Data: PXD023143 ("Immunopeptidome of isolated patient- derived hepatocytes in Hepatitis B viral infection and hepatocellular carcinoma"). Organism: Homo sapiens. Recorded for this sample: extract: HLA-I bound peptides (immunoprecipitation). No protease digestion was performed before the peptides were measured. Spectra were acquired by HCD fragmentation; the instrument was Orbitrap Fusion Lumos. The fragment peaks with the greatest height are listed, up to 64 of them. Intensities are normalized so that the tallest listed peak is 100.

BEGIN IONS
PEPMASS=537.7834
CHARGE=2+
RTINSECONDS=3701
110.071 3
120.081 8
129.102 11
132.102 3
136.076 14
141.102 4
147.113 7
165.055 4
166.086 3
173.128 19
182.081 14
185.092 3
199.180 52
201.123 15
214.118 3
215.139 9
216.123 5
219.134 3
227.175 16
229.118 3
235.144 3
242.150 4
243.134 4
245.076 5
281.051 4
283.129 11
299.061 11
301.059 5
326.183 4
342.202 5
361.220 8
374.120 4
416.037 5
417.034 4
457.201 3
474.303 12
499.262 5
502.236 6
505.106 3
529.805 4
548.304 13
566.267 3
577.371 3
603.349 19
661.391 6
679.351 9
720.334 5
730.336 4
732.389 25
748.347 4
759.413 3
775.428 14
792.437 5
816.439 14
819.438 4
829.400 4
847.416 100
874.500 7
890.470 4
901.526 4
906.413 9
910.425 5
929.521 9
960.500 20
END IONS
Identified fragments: 110.071 -> immonium H, 136.076 -> immonium Y, 173.128 -> a2, 182.081 -> y1, 201.123 -> b2, 283.129 -> y2, 566.267 -> b5, 679.351 -> b6, 792.437 -> b7
ID: SLHNNLLTY
Estimated confidence: very high
PTMs: none
Precursor mass error: +1.6 ppm
Share of listed intensity explained: 16%
Backbone bonds with an ion: 5 of 8
From protein: Leucine-rich repeat-containing protein 58 (LRRC58, Q96CX6)
Protein positions: 218-226
Organism: Homo sapiens
Observed mass: 1073.552 Da
Stretches of unproven order: S1-L2, H3-N5
Another precursor seems to contribute: LLDEEISRV/2 at m/z 537.30, with 227.175 -> b2, 342.202 -> b3, 361.220 -> y3, 474.303 -> y4, 603.349 -> y5, 732.389 -> y6, 847.416 -> y7, 960.500 -> y8